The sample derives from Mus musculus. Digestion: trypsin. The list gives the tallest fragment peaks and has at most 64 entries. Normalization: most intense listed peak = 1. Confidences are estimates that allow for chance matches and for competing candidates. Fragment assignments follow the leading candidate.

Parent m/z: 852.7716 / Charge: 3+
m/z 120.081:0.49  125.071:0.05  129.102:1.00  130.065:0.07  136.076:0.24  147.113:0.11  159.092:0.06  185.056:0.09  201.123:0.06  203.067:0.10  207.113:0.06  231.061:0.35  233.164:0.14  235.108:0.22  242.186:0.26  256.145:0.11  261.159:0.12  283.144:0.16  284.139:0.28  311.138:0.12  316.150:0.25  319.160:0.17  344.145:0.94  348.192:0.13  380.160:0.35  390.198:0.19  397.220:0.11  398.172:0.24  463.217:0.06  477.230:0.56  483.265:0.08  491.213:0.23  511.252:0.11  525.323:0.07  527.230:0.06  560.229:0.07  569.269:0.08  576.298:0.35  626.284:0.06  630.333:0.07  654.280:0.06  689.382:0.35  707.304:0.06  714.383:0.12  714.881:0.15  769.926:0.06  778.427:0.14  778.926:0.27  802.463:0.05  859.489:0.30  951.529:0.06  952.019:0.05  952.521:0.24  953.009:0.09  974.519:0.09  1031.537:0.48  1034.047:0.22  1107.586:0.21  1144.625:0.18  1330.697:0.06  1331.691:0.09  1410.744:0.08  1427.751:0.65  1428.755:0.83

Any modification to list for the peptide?
Modifications to report: none.

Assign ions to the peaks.
120.081 (Imm-F), 129.102 (y1-H2O), 136.076 (Imm-Y), 147.113 (y1), 159.092 (Imm-W), 203.067 (a2), 207.113 (internal SF-CO), 231.061 (b2), 233.164 (internal IF-CO), 235.108 (internal SF), 242.186 (internal LK), 256.145 (internal PW-CO), 261.159 (internal IF), 283.144 (internal FY-CO), 284.139 (internal PW), 311.138 (internal FY), 316.150 (a3), 319.160 (y3), 344.145 (b3), 348.192 (internal SFL), 380.160 (internal FYS-H2O), 390.198 (y4), 397.220 (internal PWL), 398.172 (internal FYS), 463.217 (a4), 477.230 (y5), 491.213 (b4), 511.252 (internal IFYS), 569.269 (internal PWLGD), 576.298 (y6), 626.284 (a5), 654.280 (b5), 689.382 (y7), 714.383 (y14(2+)), 714.881 (y14(2+) M+1), 778.427 (y15(2+)), 802.463 (y8), 859.489 (y9), 952.019 (y18(2+)), 974.519 (y10), 1031.537 (y11), 1144.625 (y12), 1330.697 (y13), 1331.691 (y13 M+1), 1427.751 (y14), 1428.755 (y14 M+1)

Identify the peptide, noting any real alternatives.
DDIFYSFLKPWLGDGLLVSAGDK - 0.99